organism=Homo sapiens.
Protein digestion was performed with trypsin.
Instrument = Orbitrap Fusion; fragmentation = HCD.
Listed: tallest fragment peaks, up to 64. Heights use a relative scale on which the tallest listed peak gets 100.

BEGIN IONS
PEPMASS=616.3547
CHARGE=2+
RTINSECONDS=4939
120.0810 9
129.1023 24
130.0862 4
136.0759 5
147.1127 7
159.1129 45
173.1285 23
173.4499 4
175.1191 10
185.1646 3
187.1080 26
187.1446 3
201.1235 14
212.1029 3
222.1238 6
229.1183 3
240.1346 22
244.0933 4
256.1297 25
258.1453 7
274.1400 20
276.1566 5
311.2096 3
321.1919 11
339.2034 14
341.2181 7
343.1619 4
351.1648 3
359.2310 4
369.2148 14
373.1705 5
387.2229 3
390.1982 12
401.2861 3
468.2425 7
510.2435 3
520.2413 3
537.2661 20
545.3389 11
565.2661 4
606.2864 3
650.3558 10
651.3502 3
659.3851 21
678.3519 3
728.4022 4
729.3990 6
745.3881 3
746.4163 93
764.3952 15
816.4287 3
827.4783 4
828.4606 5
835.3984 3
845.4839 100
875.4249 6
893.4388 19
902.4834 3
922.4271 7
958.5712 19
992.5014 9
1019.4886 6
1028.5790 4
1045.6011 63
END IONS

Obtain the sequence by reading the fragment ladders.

Given a precursor m/z of 616.3547 and a charge of 2+, the neutral mass equals 1230.695 Da.

y series, C-terminal residue first, counted from water plus a proton (19.018):
y1 175.1191: +156.1013 = R
y3 401.2861: +226.1670 = perhaps L/I + L/I
y5 545.3389: +144.0528 = a mass that would fit G + S
y6 659.3851: +114.0462 = N
y7 746.4163: +87.0312 = S
y8 845.4839: +99.0676 = V
y9 958.5712: +113.0873 = L/I
y10 1045.6011: +87.0299 = S
Step from the last y ion to MH+: 186.10 = a mass that would fit S + V

From a start of one proton (1.007), the b ions read from the N-terminal end:
b2 187.1080: +186.1007 = a mass that would fit S + V
b3 274.1400: +87.0320 = S
b4 387.2229: +113.0829 = L/I

Combined: {186.1007}SLVSN{144.0528}{226.1670}R. These steps give only the mass of each gap. Each L may be isoleucine.

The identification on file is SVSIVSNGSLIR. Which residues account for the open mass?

- SV: calculated 186.100, observed 186.1007
- GS: calculated 144.053, observed 144.0528
- LI: calculated 226.168, observed 226.1670
Peptide mass: 1230.693 Da (calculated).

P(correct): 99%
Annotated peaks:
845.4839,y8
746.4163,y7
1045.6011,y10
159.1129,a2
187.1080,b2
256.1297,b3-H2O
173.1285,int. SI-CO
240.1346,int. GSL-H2O
659.3851,y6
274.1400,b3
958.5712,y9
369.2148,b4-H2O
201.1235,int. SI
545.3389,y5
321.1919,y6-H2O++
175.1191,y1
258.1453,int. GSL
828.4606,y8-NH3
728.4022,y7-H2O
359.2310,a4
827.4783,y8-H2O
1028.5790,y10-NH3
387.2229,b4
401.2861,y3